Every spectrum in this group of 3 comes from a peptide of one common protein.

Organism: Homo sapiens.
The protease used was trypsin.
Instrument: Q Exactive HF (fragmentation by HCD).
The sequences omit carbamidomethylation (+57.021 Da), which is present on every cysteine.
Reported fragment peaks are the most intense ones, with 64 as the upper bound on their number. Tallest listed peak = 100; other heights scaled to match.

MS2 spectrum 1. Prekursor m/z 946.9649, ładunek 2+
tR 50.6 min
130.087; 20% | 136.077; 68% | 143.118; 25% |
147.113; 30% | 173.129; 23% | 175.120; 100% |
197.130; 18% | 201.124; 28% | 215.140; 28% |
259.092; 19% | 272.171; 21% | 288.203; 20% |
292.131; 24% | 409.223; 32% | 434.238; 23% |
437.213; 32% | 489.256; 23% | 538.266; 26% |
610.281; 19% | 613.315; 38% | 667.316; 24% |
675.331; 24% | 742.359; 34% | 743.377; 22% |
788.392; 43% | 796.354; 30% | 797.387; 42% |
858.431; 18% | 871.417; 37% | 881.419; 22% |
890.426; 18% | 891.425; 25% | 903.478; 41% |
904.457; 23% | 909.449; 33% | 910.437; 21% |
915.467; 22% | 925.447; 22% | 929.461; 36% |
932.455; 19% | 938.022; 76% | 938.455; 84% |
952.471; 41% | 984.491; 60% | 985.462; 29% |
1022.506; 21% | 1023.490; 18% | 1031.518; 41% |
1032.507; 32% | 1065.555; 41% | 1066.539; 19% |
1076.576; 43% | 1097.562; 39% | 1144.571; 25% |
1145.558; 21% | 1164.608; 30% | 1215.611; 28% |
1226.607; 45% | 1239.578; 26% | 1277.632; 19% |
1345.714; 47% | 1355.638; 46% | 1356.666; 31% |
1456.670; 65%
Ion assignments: 175.120 [y_1 +R], 409.223 [y_3 +FS], 613.315 [y_5 +FG], 742.359 [y_6 +E], 871.417 [y_7 +E], 984.491 [y_8 +L], 1097.562 [y_9 +I], 1226.607 [y_10 +E], 1355.638 [y_11 +E], 1456.670 [y_12 +T], 797.387 [y_13^2+ +H], 890.426 [y_15^2+ +GE], 437.213 [b_4], 538.266 [b_5 +T], 667.316 [b_6 +E], 796.354 [b_7 +E], 909.449 [b_8 +I], 1022.506 [b_9 +L], 788.392 [y_13-H2O^2+], 881.419 [y_15-H2O^2+], 891.425 [b_8-H2O], 143.118 [a_2], 938.455 [precursor-NH3^2+], 292.131 [internal GFS]
Potential peptides:
1. IGEHTEEILEEFGFSR [0.99]

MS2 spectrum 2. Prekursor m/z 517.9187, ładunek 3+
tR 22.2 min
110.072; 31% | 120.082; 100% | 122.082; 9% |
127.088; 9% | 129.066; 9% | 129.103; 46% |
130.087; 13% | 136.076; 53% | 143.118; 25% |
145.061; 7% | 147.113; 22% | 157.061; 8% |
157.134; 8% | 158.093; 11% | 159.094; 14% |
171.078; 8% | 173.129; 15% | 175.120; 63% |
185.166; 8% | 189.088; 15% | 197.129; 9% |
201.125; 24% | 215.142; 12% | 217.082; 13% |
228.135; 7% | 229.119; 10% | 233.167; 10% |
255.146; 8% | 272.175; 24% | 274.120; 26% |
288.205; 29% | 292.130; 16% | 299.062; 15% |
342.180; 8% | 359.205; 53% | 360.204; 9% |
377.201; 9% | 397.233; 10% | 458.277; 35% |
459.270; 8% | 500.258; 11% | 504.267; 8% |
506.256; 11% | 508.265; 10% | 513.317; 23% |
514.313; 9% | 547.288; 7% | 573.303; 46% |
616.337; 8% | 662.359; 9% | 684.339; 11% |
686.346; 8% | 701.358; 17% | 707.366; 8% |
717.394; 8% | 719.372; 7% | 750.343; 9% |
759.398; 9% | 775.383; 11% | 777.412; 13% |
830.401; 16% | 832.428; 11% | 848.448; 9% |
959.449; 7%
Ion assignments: 175.120 [y_1 +R], 272.175 [y_2 +P], 359.205 [y_3 +S], 458.277 [y_4 +V], 573.303 [y_5 +D], 701.358 [y_6 +Q], 830.401 [y_7 +E], 959.449 [y_8 +E], 145.061 [b_2 +GS], 292.130 [b_3 +F], 506.256 [b_5 +IT], 158.093 [y_1-NH3], 255.146 [y_2-NH3], 342.180 [y_3-NH3], 684.339 [y_6-NH3], 274.120 [b_3-H2O], 171.078 [internal TS-H2O], 189.088 [internal TS], 217.082 [internal SE], 120.082 [Imm-F]
Potential peptides:
1. GSFITSEEQDVSPR [0.99]

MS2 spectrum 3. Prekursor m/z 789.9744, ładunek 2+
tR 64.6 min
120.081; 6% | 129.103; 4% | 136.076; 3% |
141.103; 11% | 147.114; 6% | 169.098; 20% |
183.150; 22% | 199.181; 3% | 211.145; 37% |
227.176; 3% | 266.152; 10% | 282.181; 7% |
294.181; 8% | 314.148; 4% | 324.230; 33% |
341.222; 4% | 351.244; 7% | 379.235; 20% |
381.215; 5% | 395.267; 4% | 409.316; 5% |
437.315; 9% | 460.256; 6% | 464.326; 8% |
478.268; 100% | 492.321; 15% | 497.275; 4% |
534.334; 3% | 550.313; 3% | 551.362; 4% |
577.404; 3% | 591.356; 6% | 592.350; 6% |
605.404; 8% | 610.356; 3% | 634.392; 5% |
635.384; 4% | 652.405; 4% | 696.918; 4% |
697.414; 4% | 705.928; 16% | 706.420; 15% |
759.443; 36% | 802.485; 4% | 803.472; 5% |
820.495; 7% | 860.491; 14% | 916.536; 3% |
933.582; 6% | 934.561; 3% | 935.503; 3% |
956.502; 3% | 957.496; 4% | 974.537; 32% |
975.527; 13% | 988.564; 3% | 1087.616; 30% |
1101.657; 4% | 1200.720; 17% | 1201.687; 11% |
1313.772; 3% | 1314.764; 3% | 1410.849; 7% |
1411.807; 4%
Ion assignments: 147.114 [y_1 +K], 294.181 [y_2 +F], 381.215 [y_3 +S], 478.268 [y_4 +P], 591.356 [y_5 +I], 759.443 [y_7 +PA], 860.491 [y_8 +T], 974.537 [y_9 +N], 1087.616 [y_10 +L], 1200.720 [y_11 +L], 1313.772 [y_12 +L], 1410.849 [y_13 +P], 705.928 [y_13^2+], 169.098 [b_2 +PA], 266.152 [b_3 +P], 379.235 [b_4 +L], 492.321 [b_5 +L], 605.404 [b_6 +L], 820.495 [b_8 +NT], 1101.657 [b_11 +PAI], 129.103 [y_1-H2O], 460.256 [y_4-H2O], 957.496 [y_9-NH3], 592.350 [y_11-NH3^2+], 696.918 [y_13-H2O^2+], 697.414 [y_13-NH3^2+], 802.485 [b_8-H2O], 803.472 [b_8-NH3], 141.103 [a_2], 464.326 [a_5], 183.150 [internal PL-CO], 199.181 [internal LL-CO], 211.145 [internal PL], 227.176 [internal LL], 282.181 [internal APL], 324.230 [internal PLL], 341.222 [internal LLN], 395.267 [internal APLL], 437.315 [internal PLLL], 551.362 [internal PLLLN], 652.405 [internal PLLLNT], 120.081 [Imm-F], 1314.764 [y_12 M+1]
Potential peptides:
1. PAPLLLNTPAIPSFK [0.99]

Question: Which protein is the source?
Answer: Alpha-methylacyl-CoA racemase (AMACR, Q9UHK6).

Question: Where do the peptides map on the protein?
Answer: GSFITSEEQDVSPR (313-326), PAPLLLNTPAIPSFK (327-341), IGEHTEEILEEFGFSR (346-361).

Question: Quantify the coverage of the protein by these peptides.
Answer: Coverage 12% (45/382 residues).